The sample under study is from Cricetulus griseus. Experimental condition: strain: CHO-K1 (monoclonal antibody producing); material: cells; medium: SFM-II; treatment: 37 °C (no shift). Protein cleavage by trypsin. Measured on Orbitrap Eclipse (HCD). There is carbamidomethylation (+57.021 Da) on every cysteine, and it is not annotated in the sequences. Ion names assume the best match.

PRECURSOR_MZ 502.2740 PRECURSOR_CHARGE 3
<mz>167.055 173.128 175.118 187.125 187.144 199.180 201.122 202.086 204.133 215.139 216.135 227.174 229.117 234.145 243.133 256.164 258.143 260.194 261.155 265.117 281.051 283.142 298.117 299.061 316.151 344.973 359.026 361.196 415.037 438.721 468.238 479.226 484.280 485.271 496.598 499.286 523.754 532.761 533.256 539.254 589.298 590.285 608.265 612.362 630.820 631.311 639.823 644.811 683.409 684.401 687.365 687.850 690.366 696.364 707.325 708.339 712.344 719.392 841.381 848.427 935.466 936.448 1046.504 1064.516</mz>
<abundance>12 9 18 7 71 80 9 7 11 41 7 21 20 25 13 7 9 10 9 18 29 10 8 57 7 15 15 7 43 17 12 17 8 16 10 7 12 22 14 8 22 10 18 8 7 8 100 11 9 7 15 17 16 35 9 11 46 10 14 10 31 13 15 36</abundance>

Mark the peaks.
234.145: y2 +SK, 719.392: y6, 848.427: y7 +E, 935.466: y8 +S, 468.238: y8++, 1064.516: y9 +E, 532.761: y9++, 589.298: y10++ +L, 639.823: y11++ +T, 696.364: y12++ +L, 227.174: b2 +LL, 216.135: y2-H2O, 1046.504: y9-H2O, 523.754: y9-H2O++, 630.820: y11-H2O++, 631.311: y11-NH3++, 687.365: y12-H2O++, 687.850: y12-NH3++, 199.180: a2, 496.598: precursor-NH3+++, 187.144: LT-CO internal, 201.122: EV-CO internal, 215.139: LT internal, 229.117: EV internal, 243.133: LE internal, 258.143: EK internal, 316.151: EVS internal

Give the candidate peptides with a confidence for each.
LLTLESEKEEVSK, confident

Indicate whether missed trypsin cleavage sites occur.
1 (after K8).